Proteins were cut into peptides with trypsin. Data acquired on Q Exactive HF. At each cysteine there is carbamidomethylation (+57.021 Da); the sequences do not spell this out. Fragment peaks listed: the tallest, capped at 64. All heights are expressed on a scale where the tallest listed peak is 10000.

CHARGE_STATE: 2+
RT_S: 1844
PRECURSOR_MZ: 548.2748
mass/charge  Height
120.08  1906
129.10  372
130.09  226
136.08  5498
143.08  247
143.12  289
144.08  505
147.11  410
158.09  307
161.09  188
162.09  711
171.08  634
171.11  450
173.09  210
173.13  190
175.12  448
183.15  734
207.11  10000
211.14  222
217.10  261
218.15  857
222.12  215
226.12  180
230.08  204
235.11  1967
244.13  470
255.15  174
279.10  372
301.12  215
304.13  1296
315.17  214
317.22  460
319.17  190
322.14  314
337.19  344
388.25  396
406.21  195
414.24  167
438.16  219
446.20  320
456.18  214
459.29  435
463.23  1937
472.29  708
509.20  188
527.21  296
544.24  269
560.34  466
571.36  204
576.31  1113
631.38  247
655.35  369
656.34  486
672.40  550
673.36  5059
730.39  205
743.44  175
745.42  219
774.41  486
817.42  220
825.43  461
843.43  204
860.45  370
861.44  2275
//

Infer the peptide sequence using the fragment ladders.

A precursor at m/z 548.2748 with charge 2+ means a neutral mass of 1094.535 Da.

Reading the y ions from the C-terminus, with water plus a proton (19.018) as the start:
y1 175.12: +156.10 = R
y3 319.17: +144.05 = a gap that may be G + S (this step gives no order)
y4 406.21: +87.04 = S
y5 463.23: +57.02 = G
y6 576.31: +113.08 = L/I
y7 673.36: +97.05 = P
y8 774.41: +101.05 = T
y9 861.44: +87.03 = S
Difference between MH+ and the last y ion: 234.10 = a gap that may be A + Y, or F + S, or H + P (this step gives no order)

b ladder, read from the N-terminal end, beginning with a proton (1.007):
b2 235.11: +234.10 = a gap that may be A + Y, or F + S, or H + P (this step gives no order)
b3 322.14: +87.03 = S

Sequence with mass gaps: {234.10}STPLGS{144.05}R. Mass does not tell L from I, so L stands for either.

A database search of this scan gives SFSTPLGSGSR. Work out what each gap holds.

The gap of 234.10 is SF, calculated 234.100.
The gap of 144.05 is GS, calculated 144.053.
The peptide's calculated mass is 1094.536 Da.

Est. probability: 99%
Labelled peaks: 175.12 y1, 319.17 y3, 406.21 y4, 463.23 y5, 576.31 y6, 673.36 y7, 337.19 y7(2+), 774.41 y8, 861.44 y9, 235.11 b2, 322.14 b3, 158.09 y1-NH3, 446.20 y5-NH3, 655.35 y7-H2O, 656.34 y7-NH3, 843.43 y9-H2O, 217.10 b2-H2O, 304.13 b3-H2O, 207.11 a2, 143.12 LG-CO internal, 171.11 LG internal, 183.15 PL-CO internal, 211.14 PL internal, 315.17 LGSG internal, 120.08 F immonium
Likely interfering peptide: AYDNATAAVAK/2 at m/z 547.78, with 147.11 y1, 218.15 y2, 317.22 y3, 388.25 y4, 459.29 y5, 560.34 y6, 631.38 y7, 745.42 y8, 860.45 y9